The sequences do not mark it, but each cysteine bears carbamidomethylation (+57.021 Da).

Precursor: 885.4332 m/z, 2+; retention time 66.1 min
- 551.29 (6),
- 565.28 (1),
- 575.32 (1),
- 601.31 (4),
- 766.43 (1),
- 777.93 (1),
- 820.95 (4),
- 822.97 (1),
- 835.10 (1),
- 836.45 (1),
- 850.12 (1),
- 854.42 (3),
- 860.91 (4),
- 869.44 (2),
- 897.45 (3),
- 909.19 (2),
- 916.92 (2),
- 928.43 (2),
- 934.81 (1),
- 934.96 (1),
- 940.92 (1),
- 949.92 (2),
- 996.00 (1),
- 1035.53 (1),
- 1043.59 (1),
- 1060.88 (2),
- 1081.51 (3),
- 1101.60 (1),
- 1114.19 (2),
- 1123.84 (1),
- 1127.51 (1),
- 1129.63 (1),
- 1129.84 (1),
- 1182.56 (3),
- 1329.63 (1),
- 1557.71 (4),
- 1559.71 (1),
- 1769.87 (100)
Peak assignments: y9 (1081.51) | y10 (1182.56) | y11 (1329.63) | y14 (1557.71) | precursor (1769.87)
Interpretation: VIGGNFTIDEFDDISK [good]
Error: -0.1 ppm
Matched intensity: 64%
Bond coverage: 4 of 15
Source protein: Cell division protein FtsZ (ftsZ, A0A1N5WRX8)
Position in protein: 277-292
Species: Cuniculiplasma divulgatum
Observed mass: 1768.852 Da
Order not shown by the fragments: V1-I2, G3-N5, I8-K16

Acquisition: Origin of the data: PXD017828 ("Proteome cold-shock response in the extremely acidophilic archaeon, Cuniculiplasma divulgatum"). Source organism: Cuniculiplasma divulgatum. Recorded for this sample: strain: S5 (JCM 30642T); material: cells; medium: modified DSMZ medium 88. Protein cleavage by trypsin.